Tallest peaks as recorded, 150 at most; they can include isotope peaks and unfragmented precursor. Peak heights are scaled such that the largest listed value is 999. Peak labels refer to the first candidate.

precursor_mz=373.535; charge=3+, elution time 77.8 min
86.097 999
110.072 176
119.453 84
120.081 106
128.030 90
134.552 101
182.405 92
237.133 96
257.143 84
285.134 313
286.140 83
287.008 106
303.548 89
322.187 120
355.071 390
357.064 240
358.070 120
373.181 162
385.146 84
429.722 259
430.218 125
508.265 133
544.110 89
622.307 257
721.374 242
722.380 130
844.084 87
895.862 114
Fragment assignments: y2 +FR = 322.187 | y3 +W = 508.265 | y4 +N = 622.307 | y5 +V = 721.374 | y6^2 +H = 429.722 | int. HV = 237.133 | int. FH = 285.134 | imm L/I = 86.097 | imm H = 110.072 | imm F = 120.081 | int. FH M+1 = 286.140 | y5 M+1 = 722.380
Best match: IFHVNWFR
Estimated confidence: 0.99
PTMs: none
Formula: C56H75N15O10
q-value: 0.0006

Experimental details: organism=Bos taurus. Digestion enzyme: trypsin. MS used: Q Exactive HF.